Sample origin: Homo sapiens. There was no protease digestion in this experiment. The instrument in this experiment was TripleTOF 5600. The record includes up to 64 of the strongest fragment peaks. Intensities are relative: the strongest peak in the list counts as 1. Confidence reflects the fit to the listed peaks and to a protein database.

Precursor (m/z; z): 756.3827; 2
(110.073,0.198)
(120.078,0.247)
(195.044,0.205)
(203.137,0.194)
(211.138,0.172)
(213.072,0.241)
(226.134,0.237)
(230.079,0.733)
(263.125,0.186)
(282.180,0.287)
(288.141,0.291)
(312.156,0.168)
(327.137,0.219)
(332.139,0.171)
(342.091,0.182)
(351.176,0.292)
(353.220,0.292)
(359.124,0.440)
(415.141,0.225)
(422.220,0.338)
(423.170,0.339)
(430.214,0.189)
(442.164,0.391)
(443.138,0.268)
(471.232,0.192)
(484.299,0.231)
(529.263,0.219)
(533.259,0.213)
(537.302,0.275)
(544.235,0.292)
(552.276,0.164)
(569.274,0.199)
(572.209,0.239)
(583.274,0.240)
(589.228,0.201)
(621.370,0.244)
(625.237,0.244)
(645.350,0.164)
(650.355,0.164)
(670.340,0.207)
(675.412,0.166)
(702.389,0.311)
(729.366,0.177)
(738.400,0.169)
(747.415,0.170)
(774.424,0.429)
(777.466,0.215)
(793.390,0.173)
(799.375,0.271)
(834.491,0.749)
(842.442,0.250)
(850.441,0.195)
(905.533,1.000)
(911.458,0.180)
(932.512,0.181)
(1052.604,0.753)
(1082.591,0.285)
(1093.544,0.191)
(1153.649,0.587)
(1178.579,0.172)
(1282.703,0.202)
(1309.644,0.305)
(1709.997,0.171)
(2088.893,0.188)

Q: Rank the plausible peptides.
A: DNETFAGGVHPAIAL, confident

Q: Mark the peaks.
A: imm(H) at 110.073; imm(F) at 120.078; y2 at 203.137; b2 at 230.079; b3-NH3 at 342.091; PAIA internal at 353.220; b3 at 359.124; b4-H2O at 442.164; b4-NH3 at 443.138; b5-H2O at 589.228; y6 at 621.370; y8 at 777.466; y9 at 834.491; y10 at 905.533; y11 at 1052.604; y12 at 1153.649; y13 at 1282.703; b13 at 1309.644

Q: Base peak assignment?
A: The annotation at m/z 905.533 is y10, which stands for the last 10 residues (AGGVHPAIAL), charge 1+.